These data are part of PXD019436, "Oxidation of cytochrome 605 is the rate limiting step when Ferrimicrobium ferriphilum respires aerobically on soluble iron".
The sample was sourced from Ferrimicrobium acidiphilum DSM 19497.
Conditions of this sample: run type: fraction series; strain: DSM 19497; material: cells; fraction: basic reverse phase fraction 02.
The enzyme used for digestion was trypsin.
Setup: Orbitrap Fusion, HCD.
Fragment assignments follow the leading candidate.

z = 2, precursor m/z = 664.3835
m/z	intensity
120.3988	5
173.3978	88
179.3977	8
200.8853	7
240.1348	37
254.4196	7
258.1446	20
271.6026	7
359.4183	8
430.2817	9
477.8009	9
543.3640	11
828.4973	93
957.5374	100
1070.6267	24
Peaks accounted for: y4 at 430.2817, y5 +L at 543.3640, y8 +GDL at 828.4973, y9 +E at 957.5374, y10 +L at 1070.6267, b3 +GSL at 258.1446, b3-H2O at 240.1348
Potential peptides:
1. GSLLEGDLLAALR [90%]
Molecular formula: C58H102N16O19
Error: +1.3 ppm
Share of listed intensity explained: 68%
Backbone bonds with an ion: 5 of 12
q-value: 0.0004
Organism: Ferrimicrobium acidiphilum
Order not shown by the fragments: G1-L3, G6-L8, A10-R13